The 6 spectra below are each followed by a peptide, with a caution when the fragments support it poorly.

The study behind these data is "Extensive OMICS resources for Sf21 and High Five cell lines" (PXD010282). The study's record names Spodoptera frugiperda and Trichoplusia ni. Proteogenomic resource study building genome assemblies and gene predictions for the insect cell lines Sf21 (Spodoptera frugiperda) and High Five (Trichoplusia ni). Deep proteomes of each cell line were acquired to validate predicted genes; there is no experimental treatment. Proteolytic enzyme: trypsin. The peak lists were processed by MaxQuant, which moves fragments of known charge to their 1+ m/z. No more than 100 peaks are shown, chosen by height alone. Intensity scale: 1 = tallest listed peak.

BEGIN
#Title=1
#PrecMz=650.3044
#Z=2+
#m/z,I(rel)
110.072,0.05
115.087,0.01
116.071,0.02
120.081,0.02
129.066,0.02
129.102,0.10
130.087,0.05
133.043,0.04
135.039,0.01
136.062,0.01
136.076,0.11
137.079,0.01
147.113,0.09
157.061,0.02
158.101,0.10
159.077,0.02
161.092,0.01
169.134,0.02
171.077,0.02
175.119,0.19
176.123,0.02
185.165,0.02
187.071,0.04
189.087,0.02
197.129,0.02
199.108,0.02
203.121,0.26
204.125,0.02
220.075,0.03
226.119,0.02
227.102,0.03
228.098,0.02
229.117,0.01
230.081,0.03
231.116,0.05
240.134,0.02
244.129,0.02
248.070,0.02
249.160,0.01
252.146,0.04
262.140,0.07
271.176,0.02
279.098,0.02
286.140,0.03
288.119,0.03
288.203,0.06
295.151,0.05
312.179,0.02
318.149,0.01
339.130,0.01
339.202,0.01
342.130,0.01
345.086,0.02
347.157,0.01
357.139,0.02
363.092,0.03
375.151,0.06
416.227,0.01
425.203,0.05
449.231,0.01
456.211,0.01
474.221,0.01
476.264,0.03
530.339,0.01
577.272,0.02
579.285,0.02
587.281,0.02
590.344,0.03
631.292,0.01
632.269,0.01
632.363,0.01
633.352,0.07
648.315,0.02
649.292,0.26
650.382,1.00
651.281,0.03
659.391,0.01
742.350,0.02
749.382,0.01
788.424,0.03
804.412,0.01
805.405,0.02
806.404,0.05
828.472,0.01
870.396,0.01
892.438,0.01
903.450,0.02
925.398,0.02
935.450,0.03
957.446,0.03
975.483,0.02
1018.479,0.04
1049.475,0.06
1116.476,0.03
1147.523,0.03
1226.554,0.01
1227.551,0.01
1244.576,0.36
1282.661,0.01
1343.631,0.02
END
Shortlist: no reliable match

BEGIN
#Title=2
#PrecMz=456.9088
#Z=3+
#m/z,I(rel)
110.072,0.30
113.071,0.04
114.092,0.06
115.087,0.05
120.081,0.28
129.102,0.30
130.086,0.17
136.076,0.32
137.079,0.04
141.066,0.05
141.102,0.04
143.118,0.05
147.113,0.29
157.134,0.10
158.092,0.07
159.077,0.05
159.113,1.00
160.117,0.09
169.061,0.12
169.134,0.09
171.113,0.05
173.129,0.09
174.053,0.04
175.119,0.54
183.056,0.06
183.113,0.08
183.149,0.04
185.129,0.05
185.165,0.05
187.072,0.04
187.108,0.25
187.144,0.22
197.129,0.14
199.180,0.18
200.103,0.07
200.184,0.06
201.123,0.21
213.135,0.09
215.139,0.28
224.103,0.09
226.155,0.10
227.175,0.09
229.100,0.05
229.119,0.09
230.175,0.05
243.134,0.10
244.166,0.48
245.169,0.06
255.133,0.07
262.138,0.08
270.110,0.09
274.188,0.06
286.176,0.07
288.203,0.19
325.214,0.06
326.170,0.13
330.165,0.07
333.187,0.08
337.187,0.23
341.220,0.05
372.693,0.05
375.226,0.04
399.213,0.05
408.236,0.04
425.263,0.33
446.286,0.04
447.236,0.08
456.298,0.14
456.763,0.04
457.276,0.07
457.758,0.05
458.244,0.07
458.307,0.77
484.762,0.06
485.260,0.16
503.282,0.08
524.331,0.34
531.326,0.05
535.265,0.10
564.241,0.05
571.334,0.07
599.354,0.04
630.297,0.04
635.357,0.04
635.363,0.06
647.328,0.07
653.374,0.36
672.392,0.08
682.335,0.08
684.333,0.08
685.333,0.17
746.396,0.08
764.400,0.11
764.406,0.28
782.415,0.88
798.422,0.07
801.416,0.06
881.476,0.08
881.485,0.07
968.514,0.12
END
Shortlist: unidentified

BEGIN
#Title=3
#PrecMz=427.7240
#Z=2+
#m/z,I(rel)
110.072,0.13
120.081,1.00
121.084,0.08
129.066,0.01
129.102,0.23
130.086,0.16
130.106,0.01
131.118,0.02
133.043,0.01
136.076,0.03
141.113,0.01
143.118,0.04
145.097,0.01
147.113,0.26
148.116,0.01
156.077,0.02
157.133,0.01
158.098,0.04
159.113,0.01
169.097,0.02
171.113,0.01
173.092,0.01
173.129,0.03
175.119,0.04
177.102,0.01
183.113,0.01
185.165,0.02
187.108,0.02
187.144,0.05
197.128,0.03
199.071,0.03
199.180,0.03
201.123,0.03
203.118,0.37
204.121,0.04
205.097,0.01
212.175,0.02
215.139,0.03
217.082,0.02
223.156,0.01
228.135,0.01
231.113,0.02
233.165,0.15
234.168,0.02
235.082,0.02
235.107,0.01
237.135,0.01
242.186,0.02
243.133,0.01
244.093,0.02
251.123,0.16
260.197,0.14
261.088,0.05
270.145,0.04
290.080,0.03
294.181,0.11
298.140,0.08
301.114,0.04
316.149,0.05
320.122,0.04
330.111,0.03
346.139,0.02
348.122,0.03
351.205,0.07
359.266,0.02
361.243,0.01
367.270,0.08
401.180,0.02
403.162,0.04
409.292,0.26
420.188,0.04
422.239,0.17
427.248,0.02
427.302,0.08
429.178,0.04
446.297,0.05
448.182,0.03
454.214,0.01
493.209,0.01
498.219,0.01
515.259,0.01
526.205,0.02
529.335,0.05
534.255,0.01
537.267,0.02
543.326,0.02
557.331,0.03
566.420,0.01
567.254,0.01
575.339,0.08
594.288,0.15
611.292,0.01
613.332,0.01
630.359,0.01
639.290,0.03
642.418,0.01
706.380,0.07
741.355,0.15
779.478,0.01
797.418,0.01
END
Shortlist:
#1 IFGDAGFK (near certain)
Modified residues: none
Calculated monoisotopic mass: 853.4334 Da
Share of listed intensity explained: 47%
Stretches of unproven order: none
Annotated peaks: 147.113 is y1 | 294.181 is y2 | 351.205 is y3 | 422.239 is y4 | 537.267 is y5 | 594.288 is y6 | 741.355 is y7 | 129.102 is y1-H2O | 130.086 is y1-NH3 | 233.165 is a2 | 129.066 is internal AG | 177.102 is internal FG-CO | 205.097 is internal FG | 244.093 is internal GDA | 301.114 is internal GDAG | 320.122 is internal FGD | 120.081 is immonium F | 121.084 is immonium F isotope | 130.106 is y1-H2O isotope | 148.116 is y1 isotope | 234.168 is a2 isotope

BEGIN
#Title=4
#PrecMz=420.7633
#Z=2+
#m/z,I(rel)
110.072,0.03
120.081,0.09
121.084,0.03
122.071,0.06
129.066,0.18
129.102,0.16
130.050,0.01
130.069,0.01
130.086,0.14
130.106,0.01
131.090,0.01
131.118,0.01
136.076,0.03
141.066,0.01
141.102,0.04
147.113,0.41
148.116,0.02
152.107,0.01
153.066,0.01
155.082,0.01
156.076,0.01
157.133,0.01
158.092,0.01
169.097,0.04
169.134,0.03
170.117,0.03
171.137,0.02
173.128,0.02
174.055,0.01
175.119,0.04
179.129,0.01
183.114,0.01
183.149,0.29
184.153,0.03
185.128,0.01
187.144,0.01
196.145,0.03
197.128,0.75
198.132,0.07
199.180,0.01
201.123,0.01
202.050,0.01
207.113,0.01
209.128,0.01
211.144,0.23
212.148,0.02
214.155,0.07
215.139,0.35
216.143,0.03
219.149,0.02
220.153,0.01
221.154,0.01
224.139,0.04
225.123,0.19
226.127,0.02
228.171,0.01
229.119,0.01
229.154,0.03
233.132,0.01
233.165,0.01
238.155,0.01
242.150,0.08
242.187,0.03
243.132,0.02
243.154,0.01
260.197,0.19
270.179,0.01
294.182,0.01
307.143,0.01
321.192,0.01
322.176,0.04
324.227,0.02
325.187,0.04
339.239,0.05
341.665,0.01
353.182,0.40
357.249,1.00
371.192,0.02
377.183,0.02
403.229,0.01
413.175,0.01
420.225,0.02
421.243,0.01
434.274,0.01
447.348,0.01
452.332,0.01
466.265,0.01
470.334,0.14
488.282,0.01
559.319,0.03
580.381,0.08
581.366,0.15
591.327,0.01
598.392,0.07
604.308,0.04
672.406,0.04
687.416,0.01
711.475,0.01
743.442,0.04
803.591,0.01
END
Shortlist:
#1 EIQIPLK (very likely)
Modified residues: none
Calculated monoisotopic mass: 839.5117 Da
Share of listed intensity explained: 64%
Stretches of unproven order: none
Annotated peaks: 147.113 is y1 | 260.197 is y2 | 357.249 is y3 | 470.334 is y4 | 598.392 is y5 | 711.475 is y6 | 243.132 is b2 | 371.192 is b3 | 129.102 is y1-H2O | 130.086 is y1-NH3 | 242.187 is y2-H2O | 339.239 is y3-H2O | 581.366 is y5-NH3 | 225.123 is b2-H2O | 353.182 is b3-H2O | 466.265 is b4-H2O | 215.139 is a2 | 183.149 is internal IP-CO | 211.144 is internal IP | 214.155 is internal IQ-CO | 242.150 is internal IQ | 324.227 is internal IPL | 131.090 is y1-NH3 isotope | 148.116 is y1 isotope | 184.153 is internal IP-CO isotope | 212.148 is internal IP isotope | 216.143 is a2 isotope | 226.127 is b2-H2O isotope | 243.154 is internal IQ isotope

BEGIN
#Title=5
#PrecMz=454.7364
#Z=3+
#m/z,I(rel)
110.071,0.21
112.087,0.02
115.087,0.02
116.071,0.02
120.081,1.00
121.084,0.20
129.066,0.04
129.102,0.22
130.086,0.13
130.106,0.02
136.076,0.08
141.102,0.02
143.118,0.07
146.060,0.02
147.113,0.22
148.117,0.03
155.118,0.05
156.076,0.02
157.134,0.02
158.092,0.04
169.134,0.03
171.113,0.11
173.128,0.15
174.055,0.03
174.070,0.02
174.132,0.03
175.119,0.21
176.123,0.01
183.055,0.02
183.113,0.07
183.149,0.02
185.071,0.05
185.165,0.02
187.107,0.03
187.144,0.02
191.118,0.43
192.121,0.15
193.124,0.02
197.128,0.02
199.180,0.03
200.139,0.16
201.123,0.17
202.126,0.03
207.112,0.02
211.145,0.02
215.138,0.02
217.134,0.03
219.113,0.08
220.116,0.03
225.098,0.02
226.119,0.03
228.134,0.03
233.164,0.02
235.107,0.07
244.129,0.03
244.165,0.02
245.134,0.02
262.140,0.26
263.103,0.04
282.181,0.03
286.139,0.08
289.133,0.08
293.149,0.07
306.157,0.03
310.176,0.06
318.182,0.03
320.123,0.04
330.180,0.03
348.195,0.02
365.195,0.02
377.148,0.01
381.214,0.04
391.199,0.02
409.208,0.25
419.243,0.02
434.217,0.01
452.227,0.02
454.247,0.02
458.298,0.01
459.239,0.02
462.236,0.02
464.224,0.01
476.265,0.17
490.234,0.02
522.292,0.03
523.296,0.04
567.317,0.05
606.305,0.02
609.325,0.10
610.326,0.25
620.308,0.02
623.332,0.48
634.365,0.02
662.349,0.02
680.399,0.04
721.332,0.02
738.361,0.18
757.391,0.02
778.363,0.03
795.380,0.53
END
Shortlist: unidentified

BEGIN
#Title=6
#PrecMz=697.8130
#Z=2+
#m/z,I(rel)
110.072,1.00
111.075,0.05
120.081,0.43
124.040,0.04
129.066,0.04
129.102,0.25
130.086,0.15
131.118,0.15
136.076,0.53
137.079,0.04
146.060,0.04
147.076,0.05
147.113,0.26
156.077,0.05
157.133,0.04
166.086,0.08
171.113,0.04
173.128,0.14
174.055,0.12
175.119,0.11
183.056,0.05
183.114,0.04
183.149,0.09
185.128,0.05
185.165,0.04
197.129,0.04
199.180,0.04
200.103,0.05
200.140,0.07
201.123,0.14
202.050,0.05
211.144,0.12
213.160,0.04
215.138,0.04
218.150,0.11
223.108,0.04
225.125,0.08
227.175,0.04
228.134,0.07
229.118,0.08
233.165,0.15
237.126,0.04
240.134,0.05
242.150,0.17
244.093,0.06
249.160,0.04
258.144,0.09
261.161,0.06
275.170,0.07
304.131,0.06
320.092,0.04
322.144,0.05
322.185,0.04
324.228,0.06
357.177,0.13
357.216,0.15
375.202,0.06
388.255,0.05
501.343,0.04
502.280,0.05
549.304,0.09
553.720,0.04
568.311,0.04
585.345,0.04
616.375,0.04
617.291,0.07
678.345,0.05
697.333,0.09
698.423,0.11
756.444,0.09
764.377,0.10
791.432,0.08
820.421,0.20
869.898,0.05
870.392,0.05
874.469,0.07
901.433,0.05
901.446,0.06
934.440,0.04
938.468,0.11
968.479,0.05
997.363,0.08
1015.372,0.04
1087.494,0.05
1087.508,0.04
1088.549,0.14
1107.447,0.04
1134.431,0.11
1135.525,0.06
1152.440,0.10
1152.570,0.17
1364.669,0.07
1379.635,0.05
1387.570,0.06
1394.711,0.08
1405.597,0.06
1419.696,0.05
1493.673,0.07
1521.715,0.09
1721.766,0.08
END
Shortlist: unidentified